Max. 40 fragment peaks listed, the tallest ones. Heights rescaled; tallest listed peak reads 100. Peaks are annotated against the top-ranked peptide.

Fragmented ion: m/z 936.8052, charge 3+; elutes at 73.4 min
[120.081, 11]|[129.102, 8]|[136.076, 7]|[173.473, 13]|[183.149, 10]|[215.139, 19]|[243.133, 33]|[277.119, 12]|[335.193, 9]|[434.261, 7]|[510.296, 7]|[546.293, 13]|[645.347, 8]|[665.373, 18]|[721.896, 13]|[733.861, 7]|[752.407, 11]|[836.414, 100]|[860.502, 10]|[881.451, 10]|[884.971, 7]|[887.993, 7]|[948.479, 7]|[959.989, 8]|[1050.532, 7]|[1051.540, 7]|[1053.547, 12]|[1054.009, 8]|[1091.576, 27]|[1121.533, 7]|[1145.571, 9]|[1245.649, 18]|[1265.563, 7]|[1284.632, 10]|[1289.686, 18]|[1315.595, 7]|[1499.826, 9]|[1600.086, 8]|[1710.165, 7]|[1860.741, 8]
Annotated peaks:
335.193  y3 +STK
434.261  y4 +V
860.502  y8
721.896  y13 2+
959.989  y17 2+
1145.571  y21 2+
243.133  b2 +IE
129.102  y1-H2O
215.139  a2
120.081  Imm-F
Peptide candidates: {"IEFEGQSVDFVDPNKQN(deam)LIAEVSTK": 0.55, "IEFEGQSVDFVDPN(deam)KQNLIAEVSTK": 0.25, "IEFEGQSVDFVDPNKQ(deam)NLIAEVSTK": 0.05}
Protein's organism: Mus musculus

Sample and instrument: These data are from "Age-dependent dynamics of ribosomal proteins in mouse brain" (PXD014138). Derived from Mus musculus. Experimental condition: strain: CD-1 IGS. The enzyme used for digestion was trypsin. Analysis was carried out on Orbitrap Fusion.